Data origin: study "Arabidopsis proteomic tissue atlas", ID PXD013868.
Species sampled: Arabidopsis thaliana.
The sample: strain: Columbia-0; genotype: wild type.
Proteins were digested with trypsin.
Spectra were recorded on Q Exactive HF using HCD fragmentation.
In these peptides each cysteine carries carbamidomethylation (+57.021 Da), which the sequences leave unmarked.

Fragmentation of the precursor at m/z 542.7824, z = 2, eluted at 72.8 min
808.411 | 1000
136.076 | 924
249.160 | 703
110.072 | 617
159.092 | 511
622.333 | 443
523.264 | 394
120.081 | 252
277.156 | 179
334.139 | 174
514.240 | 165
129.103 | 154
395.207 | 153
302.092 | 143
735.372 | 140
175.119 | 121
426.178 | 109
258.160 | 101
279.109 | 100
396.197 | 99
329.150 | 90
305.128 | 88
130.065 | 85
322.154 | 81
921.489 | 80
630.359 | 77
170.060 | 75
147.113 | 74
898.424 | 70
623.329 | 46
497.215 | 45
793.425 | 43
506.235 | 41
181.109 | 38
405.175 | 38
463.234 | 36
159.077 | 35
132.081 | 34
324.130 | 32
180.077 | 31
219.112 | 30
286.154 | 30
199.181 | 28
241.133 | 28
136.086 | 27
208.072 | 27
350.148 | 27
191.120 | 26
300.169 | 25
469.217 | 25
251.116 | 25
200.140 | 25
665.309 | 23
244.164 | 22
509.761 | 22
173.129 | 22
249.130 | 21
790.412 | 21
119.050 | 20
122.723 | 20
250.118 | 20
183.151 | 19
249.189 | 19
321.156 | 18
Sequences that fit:
#1 YLWVQGYR - 99%
Modified residues: none
Monoisotopic mass: 1083.5502 Da
Precursor mass error: +0.1 ppm
Share of listed intensity explained: 59%
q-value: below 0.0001
Protein: Coronatine-insensitive protein 1 (COI1, O04197)
Taxon: Arabidopsis thaliana
Measured neutral mass: 1083.550 Da
Stretches of unproven order: G6-Y7
Fragment annotation: immonium Y at 136.076, immonium W at 159.092, y1 at 175.119, a2 at 249.160, internal WV-CO at 258.160, b2 at 277.156, internal WV at 286.154, internal LW at 300.169, y2-NH3 at 321.156, y3 at 395.207, y6-NH3^2 at 396.197, b3 at 463.234, y4-NH3 at 506.235, y4 at 523.264, y5 at 622.333, y6 at 808.411, y7 at 921.489